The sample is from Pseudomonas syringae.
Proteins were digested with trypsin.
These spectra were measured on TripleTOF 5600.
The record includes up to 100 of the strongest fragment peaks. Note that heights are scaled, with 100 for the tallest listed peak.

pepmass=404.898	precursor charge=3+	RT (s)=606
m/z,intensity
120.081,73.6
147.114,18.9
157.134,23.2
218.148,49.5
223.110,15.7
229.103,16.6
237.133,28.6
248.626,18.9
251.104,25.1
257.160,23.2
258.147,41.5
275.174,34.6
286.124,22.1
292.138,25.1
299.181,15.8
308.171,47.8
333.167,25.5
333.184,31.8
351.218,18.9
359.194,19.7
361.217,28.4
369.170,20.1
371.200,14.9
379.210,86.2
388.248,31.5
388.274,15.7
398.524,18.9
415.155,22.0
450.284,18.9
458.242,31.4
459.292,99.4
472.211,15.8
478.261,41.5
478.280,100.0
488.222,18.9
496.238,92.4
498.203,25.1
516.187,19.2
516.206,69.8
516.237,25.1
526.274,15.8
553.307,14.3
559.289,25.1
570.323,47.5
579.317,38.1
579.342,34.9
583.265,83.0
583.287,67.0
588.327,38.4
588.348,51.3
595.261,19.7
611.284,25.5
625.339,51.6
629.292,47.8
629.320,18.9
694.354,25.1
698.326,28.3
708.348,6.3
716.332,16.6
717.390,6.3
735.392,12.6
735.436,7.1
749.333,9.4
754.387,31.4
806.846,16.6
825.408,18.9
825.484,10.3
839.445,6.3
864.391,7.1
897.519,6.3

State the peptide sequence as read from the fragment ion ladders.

Precursor record: m/z 404.898 | charge 3+ | neutral mass 1211.672 Da.

y series, read from the C-terminus, beginning at water plus a proton (19.018):
y1 147.114: +128.096 = K
y2 275.174: +128.060 = Q
y3 388.248: +113.074 = L/I
y4 459.292: +71.044 = A
y5 588.327: +129.035 = E
y6 735.392: +147.065 = F
Between the last y ion and the whole peptide (MH+): 477.29 = an unresolved gap

b series, read from the N-terminus, beginning at a proton (1.007):
b2 237.133: +236.126 = a gap that fits H + V (order open)
b3 308.171: +71.038 = A
b4 379.210: +71.039 = A
b5 478.280: +99.070 = V
b6 625.339: +147.059 = F
b7 754.387: +129.048 = E

Sequence with mass gaps: [236.126 Da]AAVFEALQK. L = Leu or Ile.

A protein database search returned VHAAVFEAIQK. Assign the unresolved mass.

VH accounts for the 236.126 gap (calc. 236.127).
Peptide mass: 1211.666 Da (calculated).

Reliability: 0.99
Assigned peaks: {"Imm-F": 120.08, "y(1)": 147.11, "b(2)": 237.13, "y(2)-H2O": 257.16, "y(2)-NH3": 258.15, "y(2)": 275.17, "b(3)": 308.17, "y(6)-H2O^2+": 359.19, "b(4)": 379.21, "y(3)": 388.25, "a(5)": 450.28, "y(4)": 459.29, "b(5)": 478.28, "y(5)-H2O": 570.32, "y(5)": 588.33, "b(6)": 625.34, "y(6)-H2O": 717.39, "y(6)": 735.39, "b(7)": 754.39}